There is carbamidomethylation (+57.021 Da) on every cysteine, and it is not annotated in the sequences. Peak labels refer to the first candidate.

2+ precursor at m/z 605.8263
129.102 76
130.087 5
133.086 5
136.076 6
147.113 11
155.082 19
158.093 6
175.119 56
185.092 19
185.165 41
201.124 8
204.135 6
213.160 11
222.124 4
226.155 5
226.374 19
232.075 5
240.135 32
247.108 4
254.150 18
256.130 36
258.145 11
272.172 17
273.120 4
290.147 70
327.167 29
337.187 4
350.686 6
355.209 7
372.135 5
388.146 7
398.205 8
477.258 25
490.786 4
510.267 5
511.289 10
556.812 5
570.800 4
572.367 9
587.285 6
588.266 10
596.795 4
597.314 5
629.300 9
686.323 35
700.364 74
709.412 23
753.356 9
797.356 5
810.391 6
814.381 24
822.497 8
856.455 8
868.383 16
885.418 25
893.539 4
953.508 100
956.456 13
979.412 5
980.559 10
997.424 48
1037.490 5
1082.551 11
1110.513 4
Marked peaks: 158.093 = y1-17; 175.119 = y1; 240.135 = b2-18; 254.150 = internal PGV; 258.145 = b2; 337.187 = b3-18; 350.686 = y6^2; 477.258 = y9^2; 511.289 = b5; 597.314 = p-17^2; 700.364 = y6; 856.455 = y8; 953.508 = y9; 1082.551 = y10
Leading candidate: KEPGVPGELER
Reliability: almost certain
Also possible: none
Elemental formula: C52H87N15O18 | Precursor mass error: +2.2 ppm | Share of listed intensity explained: 34% | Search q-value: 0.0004 | Neutral mass: 1209.638 Da | Residues whose order the peaks leave open: G4-V5, P6-E10
Likely interfering peptide: ACSAIHAVNLR (2+), giving 232.075 = b2; 709.412 = y6; 810.391 = b8; 822.497 = y7; 893.539 = y8; 980.559 = y9

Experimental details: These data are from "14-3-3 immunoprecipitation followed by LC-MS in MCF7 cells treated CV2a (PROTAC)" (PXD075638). The sample material stems from Homo sapiens. Conditions of this sample: strain: MCF7; material: cells; extract: pan-14-3-3 immunoprecipitation. Proteins were subjected to digestion with trypsin. For these measurements the instrument was Orbitrap Exploris 480 and fragmentation was done by HCD.